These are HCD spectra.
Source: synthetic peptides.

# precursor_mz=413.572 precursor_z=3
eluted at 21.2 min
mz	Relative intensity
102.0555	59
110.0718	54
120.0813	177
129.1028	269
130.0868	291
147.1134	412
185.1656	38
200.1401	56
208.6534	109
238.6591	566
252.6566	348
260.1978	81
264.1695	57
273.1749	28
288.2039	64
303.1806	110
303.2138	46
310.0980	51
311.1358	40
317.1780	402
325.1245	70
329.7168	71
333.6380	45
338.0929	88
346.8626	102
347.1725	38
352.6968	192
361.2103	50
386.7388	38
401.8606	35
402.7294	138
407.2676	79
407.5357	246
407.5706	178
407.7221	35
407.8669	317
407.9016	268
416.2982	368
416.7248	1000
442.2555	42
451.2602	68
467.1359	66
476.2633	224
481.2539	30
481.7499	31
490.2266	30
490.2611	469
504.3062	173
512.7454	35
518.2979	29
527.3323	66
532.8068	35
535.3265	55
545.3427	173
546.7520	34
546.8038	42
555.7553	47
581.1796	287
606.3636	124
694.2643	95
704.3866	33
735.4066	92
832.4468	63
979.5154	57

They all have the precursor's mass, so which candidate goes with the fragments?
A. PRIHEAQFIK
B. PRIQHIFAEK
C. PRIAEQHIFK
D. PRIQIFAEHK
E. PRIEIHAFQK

Chosen: A (PRIHEAQFIK). Looking at matched b and y ions, we get 16 for A, 2 for B, 5 for C, 2 for D and 2 for E.

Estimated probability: 0.99
Labelled peaks: E immonium 102.0555, H immonium 110.0718, F immonium 120.0813, y1-H2O 129.1028, y1-NH3 130.0868, y1 147.1134, b4 2+ 252.6566, y2 260.1978, b5 2+ 317.1780, AQF internal 347.1725, b6 2+ 352.6968, y3 407.2676, precursor-H2O 3+ 407.5706, b7-H2O 2+ 407.7221, precursor-NH3 3+ 407.9016, b7 2+ 416.7248, b8-H2O 2+ 481.2539, b8-NH3 2+ 481.7499, b8 2+ 490.2611, b4 504.3062, y4-NH3 518.2979, y4 535.3265, b9 2+ 546.8038, y5 606.3636, b6 704.3866, y6 735.4066, b7 832.4468, b8 979.5154